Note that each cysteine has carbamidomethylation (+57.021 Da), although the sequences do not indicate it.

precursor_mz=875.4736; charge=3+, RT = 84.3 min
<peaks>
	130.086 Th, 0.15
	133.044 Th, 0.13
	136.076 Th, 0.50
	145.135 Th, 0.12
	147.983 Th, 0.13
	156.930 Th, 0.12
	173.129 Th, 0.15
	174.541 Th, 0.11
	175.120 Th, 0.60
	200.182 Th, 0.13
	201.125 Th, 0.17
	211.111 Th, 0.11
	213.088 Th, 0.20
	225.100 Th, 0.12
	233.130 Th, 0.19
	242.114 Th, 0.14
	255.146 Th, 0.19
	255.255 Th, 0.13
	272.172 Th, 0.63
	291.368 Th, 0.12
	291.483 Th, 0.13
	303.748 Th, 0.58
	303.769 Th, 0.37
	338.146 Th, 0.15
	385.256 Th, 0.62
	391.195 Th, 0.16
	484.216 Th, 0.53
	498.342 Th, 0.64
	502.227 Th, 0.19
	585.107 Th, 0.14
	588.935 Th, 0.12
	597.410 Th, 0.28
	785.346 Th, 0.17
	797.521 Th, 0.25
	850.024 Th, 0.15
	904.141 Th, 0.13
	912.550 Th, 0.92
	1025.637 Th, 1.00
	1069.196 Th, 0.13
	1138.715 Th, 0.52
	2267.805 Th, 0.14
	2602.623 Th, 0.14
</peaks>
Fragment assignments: {"y1": 175.120, "y2": 272.172, "y3": 385.256, "y4": 498.342, "y5": 597.410, "y7": 797.521, "y8": 912.550, "y9": 1025.637, "y10": 1138.715, "b6": 502.227, "b9": 785.346, "y2-NH3": 255.146, "b6-H2O": 484.216, "int(SL-CO)": 173.129, "int(SL)": 201.125, "int(PD)": 213.088, "int(SGP)": 242.114, "Y immonium": 136.076}
Peptide candidates:
1) TGGSAQPDAPYSGPSLLIDSLVLLPR (good, 90%)
Formula: C117H190N30O38
Error: +5.0 ppm
Matched intensity: 67%
Bond coverage: 11 of 25
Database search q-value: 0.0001
Protein match: Laminin subunit beta 2 (LAMB2, F7BK38)
Protein positions: 736-761
Organism: Equus caballus
Measured neutral mass: 2623.399 Da
Order not fixed by the main ion series: T1-Q6, P7-A9, P10-L16, S20-L21

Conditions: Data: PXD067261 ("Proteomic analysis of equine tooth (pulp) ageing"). The sample is from Equus caballus. Sample details: material: dental pulp of cheek tooth; extract: guanidine hydrochloride extract. Enzyme used for proteolysis: trypsin. Acquisition instrument: Q Exactive HF.